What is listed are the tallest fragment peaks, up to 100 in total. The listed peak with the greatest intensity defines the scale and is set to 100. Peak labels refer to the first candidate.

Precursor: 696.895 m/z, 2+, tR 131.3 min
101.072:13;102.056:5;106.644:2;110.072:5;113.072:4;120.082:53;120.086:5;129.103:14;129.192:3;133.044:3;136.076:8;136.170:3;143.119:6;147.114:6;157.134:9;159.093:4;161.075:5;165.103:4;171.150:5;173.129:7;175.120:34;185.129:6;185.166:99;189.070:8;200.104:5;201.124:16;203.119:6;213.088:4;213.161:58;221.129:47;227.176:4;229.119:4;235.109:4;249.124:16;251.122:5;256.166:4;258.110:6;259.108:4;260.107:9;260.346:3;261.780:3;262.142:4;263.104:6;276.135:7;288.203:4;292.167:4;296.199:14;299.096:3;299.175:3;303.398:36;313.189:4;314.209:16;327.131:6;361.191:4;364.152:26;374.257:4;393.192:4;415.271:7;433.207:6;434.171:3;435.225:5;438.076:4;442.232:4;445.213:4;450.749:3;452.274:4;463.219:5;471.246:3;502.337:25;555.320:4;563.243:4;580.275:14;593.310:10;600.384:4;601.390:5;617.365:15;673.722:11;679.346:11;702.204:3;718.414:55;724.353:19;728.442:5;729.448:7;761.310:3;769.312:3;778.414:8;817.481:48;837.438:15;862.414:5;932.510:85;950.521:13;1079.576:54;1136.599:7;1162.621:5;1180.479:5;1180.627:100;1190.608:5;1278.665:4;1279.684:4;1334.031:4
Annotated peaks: 120.082 F immonium, 173.129 int. VT-CO, 175.120 y1, 185.166 a2, 201.124 int. VT, 213.161 b2, 221.129 int. TF-CO, 227.176 int. LL, 235.109 int. FD-CO, 249.124 int. TF, 263.104 int. FD, 288.203 y2, 296.199 b3-H2O, 314.209 b3, 364.152 int. TFD, 463.219 int. VTFD, 502.337 y4, 617.365 y5, 718.414 y6, 817.481 y7, 932.510 y8, 1079.576 y9, 1162.621 y10-H2O, 1180.627 y10, 1279.684 y11
Proposed sequence: LVTFDVTDTLLR
How sure: 99%
Modified residues: none
Theoretical neutral mass: 1391.7660 Da
Share of listed intensity explained: 64%
Cleavages seen: 10 of 11
Stretches of unproven order: T9-L10
Further peaks fit a co-eluting peptide: LAQELLMSLSMR (2+), giving 185.129 b2, 313.189 b3, 393.192 y3, 442.232 b4, 555.320 b5, 593.310 y5, 724.353 y6, 837.438 y7, 950.521 y8, 1278.665 y11

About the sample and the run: The sample material stems from Drosophila melanogaster. Digestion: trypsin. For these spectra the fragmentation method was HCD.